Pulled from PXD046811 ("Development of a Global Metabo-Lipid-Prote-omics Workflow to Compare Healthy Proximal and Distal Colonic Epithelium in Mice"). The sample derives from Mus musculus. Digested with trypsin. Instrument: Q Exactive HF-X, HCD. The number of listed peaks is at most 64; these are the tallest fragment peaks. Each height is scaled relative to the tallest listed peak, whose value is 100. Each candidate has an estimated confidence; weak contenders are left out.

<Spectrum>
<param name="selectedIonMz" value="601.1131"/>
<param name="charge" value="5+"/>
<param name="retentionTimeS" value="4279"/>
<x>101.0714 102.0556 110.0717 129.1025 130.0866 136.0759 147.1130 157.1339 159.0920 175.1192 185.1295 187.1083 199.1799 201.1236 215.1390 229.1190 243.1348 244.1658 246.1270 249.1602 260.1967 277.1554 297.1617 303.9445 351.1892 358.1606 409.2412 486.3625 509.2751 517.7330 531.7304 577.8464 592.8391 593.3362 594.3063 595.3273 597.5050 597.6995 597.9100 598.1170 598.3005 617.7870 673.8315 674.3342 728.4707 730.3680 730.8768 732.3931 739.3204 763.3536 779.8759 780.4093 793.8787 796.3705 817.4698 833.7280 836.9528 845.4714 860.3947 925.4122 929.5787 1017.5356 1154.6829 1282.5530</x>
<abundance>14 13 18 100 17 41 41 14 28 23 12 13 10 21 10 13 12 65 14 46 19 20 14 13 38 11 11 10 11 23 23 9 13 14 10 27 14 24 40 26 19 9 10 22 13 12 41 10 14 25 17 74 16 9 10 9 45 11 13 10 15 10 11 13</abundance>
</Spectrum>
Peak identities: y1 +K at 147.1130; y2 +I at 260.1967; y4 +IL at 486.3625; y6 +NQ at 728.4707; y10 at 1154.6829; y10^2 at 577.8464; b3 +RGH at 351.1892; b5^2 +IE at 297.1617; b8 +DC[Carbamidomethyl]G at 925.4122; b9^2 +H at 531.7304; b12^2 +WTQ at 739.3204; b14^2 +IE at 860.3947; y1-H2O at 129.1025; y1-NH3 at 130.0866; parent-H2O^5 at 597.5050; parent-NH3^5 at 597.6995; int. IED at 358.1606; imm. Q at 101.0714; imm. E at 102.0556; imm. H at 110.0717; imm. W at 159.0920
ID: RGHIEDC[Carbamidomethyl]GHWTQIEKPTEVNQILIK
Certainty: 0.90
Modified residues: carbamidomethylation on C7; Elemental formula: C131H209N39O40S; Calculated mass: 3000.5240 Da; Mass error: +1.7 ppm; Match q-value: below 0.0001; Organism: Mus musculus; Neutral mass: 3000.529 Da